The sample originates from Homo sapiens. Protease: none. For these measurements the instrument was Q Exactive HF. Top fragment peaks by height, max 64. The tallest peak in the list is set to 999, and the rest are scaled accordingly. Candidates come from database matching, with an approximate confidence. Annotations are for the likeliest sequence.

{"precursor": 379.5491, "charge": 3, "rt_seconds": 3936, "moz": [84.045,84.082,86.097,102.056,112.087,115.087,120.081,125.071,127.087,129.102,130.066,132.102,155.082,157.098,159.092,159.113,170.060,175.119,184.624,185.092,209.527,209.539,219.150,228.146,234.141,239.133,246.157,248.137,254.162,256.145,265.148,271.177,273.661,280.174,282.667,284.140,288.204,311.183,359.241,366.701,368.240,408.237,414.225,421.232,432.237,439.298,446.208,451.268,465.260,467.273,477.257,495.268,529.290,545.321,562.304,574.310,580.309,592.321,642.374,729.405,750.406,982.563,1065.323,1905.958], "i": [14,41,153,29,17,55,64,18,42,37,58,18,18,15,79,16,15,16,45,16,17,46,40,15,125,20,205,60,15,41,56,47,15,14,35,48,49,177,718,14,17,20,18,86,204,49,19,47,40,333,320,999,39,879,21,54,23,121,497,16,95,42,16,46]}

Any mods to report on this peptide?
The answer is no.

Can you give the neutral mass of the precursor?
The calculation (m/z − 1.00728) × 3 returns 1135.625 Da.

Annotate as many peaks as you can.
132.102 -> y1 +L, 288.204 -> y2 +R, 359.241 -> y3 +A, 545.321 -> y4 +W, 642.374 -> y5 +P, 729.405 -> y6 +S, 982.563 -> y8 +RP, 155.082 -> b2 +GP, 311.183 -> b3 +R, 408.237 -> b4 +P, 495.268 -> b5 +S, 248.137 -> b5(2+), 592.321 -> b6 +P, 271.177 -> y2-NH3, 477.257 -> b5-H2O, 239.133 -> b5-H2O(2+), 574.310 -> b6-H2O, 127.087 -> a2, 467.273 -> a5, 157.098 -> int PS-CO, 185.092 -> int PS, 228.146 -> int AR, 254.162 -> int PR, 256.145 -> int PW-CO, 284.140 -> int PW, 414.225 -> int WAR, 86.097 -> immonium L/I, 112.087 -> immonium R-NH3, 159.092 -> immonium W

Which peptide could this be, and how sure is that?
GPRPSPWARL
P(correct): 0.99
Lower-ranked matches: none close

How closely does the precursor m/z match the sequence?
Against the calculated m/z of 379.5490, the error is +0.4 ppm.

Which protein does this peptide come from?
Integrin beta-4 (ITGB4, P16144), residues 3 to 12.

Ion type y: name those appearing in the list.
y1, y2, y3, y4, y5, y6 and y8.

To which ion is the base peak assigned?
m/z 495.268 is assigned as b5, that is, the first 5 residues (GPRPS), charge 1+.